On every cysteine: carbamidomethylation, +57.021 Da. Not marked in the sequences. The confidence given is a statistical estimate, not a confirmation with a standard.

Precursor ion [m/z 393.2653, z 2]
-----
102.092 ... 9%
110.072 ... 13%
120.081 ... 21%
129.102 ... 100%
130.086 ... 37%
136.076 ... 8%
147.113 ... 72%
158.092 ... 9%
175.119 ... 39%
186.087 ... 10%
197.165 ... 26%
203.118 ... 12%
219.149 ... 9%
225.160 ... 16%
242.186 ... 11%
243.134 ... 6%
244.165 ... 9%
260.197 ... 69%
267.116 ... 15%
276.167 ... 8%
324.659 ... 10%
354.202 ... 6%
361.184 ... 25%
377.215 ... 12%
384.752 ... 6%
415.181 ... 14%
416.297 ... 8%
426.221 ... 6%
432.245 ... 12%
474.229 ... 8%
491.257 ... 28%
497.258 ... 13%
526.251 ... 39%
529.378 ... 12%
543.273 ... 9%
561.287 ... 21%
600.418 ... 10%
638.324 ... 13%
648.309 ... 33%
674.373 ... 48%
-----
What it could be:
1. (fo)-AKKAVLK, probability 25%
2. KQVAVLK, probability 5%
Fragment annotation, assuming the first: 147.113 = y1 +K | 260.197 = y2 +L | 129.102 = y1-H2O | 130.086 = y1-NH3 | 242.186 = y2-H2O | 384.752 = precursor-NH3^2+

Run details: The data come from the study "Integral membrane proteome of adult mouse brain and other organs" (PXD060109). The biological material was derived from Mus musculus. Experimental condition: genotype: wild type; material: skeletal muscle; extract: integral membrane fraction (carbonate-extracted); time: adult. Cleavage enzyme: trypsin.